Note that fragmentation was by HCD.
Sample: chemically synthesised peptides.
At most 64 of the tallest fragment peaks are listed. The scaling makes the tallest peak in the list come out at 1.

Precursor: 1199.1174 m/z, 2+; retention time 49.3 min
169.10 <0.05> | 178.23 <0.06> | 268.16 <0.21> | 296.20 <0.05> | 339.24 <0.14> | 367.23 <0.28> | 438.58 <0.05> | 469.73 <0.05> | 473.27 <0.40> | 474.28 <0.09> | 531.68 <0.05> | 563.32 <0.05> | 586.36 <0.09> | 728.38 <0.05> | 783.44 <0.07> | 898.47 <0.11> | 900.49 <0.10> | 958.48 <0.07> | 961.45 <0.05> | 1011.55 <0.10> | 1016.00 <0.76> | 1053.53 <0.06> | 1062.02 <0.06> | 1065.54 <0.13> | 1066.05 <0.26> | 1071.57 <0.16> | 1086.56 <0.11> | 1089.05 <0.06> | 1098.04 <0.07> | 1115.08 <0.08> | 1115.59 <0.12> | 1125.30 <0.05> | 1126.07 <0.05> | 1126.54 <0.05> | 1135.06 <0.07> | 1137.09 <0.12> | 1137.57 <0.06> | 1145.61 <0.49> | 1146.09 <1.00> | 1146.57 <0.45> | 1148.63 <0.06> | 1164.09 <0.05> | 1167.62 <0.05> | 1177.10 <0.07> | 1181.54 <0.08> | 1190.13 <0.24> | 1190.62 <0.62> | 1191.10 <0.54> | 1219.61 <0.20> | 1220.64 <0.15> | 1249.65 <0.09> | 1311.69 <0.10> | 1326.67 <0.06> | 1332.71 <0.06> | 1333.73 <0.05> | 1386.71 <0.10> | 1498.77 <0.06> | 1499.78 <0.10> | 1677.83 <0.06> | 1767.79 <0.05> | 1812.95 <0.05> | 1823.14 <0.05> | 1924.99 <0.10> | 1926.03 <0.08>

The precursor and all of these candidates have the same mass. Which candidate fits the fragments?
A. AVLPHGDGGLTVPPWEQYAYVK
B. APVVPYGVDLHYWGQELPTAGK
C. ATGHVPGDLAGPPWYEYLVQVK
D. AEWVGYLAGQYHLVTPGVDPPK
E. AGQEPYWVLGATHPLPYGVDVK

It is B, APVVPYGVDLHYWGQELPTAGK.

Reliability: confident
Fragment assignments: 169.10 b2 | 268.16 b3 | 296.20 internal PVV | 339.24 a4 | 367.23 b4 | 473.27 y5 | 586.36 y6 | 783.44 b8 | 898.47 b9 | 900.49 y9 | 958.48 y17-18^2+ | 1011.55 b10 | 1016.00 y18^2+ | 1053.53 b19-17^2+ | 1062.02 b19^2+ | 1065.54 y19^2+ | 1066.05 y19^2+ isotope | 1086.56 y10 | 1089.05 b20-17^2+ | 1115.08 y20^2+ | 1126.07 b21^2+ | 1148.63 b11 | 1190.13 p-18^2+ | 1190.62 p-17^2+ | 1249.65 y11 | 1311.69 b12 | 1386.71 y12 | 1499.78 y13 | 1924.99 b17